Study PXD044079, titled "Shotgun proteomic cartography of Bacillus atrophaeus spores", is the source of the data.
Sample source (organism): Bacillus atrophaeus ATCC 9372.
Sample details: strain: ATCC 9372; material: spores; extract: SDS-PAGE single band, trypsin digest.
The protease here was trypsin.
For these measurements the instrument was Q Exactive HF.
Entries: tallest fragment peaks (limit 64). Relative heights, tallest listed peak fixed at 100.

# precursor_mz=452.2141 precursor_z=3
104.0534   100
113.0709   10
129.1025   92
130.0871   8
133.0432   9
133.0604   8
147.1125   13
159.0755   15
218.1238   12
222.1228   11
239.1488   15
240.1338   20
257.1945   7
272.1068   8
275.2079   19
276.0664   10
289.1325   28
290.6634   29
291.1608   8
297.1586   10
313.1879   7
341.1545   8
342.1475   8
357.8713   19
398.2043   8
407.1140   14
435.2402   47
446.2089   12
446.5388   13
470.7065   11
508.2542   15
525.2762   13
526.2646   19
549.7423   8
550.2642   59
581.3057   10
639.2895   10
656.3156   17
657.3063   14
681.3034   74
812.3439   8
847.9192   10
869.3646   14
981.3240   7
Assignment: QKTGAGMMDC(cam)KK
Chance of being right: 99%
Other candidates: none
Modified residues: carbamidomethylation on C10
Chemical formula: C53H95N17O18S3
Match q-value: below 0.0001
Protein: Elongation factor Ts (tsf, A0ABM5LWE4)
Neutral mass: 1353.620 Da
Stretches of unproven order: Q1-K2, T3-G4
Peak identities: 104.0534 is imm. M; 129.1025 is y(1)-H2O; 130.0871 is y(1)-NH3; 133.0432 is imm. C(cam); 147.1125 is y(1); 159.0755 is int(TG); 218.1238 is y(3) 2+; 239.1488 is b(2)-H2O; 240.1338 is b(2)-NH3; 257.1945 is y(2)-H2O; 275.2079 is y(2); 276.0664 is int(DC(cam)); 289.1325 is int(C(cam)K); 341.1545 is y(5) 2+; 398.2043 is b(4)-NH3; 435.2402 is y(3); 446.2089 is prec-H2O 3+; 446.5388 is prec-NH3 3+; 470.7065 is y(8) 2+; 525.2762 is b(6)-H2O; 526.2646 is b(6)-NH3; 549.7423 is y(10) 2+; 550.2642 is y(4); 656.3156 is b(7)-H2O; 657.3063 is b(7)-NH3; 681.3034 is y(5); 812.3439 is y(6); 869.3646 is y(7)